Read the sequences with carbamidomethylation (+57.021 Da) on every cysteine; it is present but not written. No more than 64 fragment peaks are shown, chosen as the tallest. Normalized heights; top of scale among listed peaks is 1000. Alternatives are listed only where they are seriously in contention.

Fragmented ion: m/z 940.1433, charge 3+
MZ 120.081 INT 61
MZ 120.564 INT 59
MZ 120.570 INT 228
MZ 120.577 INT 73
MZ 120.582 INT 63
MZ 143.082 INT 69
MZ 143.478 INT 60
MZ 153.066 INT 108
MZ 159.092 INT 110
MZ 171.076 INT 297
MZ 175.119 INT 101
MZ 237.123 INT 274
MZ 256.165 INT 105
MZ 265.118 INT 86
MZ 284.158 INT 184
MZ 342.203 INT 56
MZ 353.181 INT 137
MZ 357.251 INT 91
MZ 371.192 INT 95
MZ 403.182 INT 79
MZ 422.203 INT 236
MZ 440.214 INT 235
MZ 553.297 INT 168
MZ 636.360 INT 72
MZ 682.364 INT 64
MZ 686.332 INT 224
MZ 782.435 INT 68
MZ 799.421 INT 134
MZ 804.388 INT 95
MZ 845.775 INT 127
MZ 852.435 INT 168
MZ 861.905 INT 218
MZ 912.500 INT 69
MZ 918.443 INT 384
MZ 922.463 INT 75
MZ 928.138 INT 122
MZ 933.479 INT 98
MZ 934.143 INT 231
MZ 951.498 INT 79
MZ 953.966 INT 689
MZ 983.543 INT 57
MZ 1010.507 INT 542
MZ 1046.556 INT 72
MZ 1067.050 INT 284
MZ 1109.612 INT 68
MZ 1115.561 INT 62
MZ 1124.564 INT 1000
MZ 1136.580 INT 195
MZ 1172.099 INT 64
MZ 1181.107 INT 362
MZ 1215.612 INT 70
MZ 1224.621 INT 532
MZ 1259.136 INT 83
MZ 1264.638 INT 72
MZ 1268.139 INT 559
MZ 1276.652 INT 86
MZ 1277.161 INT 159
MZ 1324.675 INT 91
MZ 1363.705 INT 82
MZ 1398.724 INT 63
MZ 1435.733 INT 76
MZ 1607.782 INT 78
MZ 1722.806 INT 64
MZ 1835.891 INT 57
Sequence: (ac)-AGLSSIDLLALDEDVQGQVSESHKHK (very likely, 85%); anything else (long shot, 15%)
Mods: acetylation on the N-terminus | Elemental formula: C120H196N34O44 | Theoretical neutral mass: 2817.4145 Da | Matched intensity: 78% | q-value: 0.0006 | Protein: Zinc finger protein sdc-3 (sdc-3, P34706) | Protein positions: 2054-2079 | Protein's organism: Caenorhabditis elegans
Peaks accounted for:
mz,ion
636.360,y5
852.435,y7
951.498,y8
1136.580,y10
1264.638,y11
1363.705,y12
682.364,y12++
1607.782,y14
804.388,y14++
1722.806,y15
861.905,y15++
1835.891,y16
918.443,y16++
953.966,y17++
1010.507,y18++
1067.050,y19++
1124.564,y20++
1181.107,y21++
1224.621,y22++
1324.675,y24++
171.076,b2
284.158,b3
371.192,b4
686.332,b7
799.421,b8
912.500,b9
983.543,b10
1268.139,b24++
933.479,y8-H2O
1115.561,y20-H2O++
1172.099,y21-H2O++
1215.612,y22-H2O++
153.066,b2-H2O
353.181,b4-H2O
440.214,b5-H2O
553.297,b6-H2O
1259.136,b24-H2O++
143.082,a2
256.165,a3
934.143,parent-H2O+++
342.203,int IDL
403.182,int SSID

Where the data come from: The sample comes from Caenorhabditis elegans. Experimental condition: treatment: BS3 cross-linking; dose: 0.5 mM BS3; extract: in-gel trypsin digest of cross-linked bands. Protease used: trypsin. The measurements were made on Orbitrap Ascend.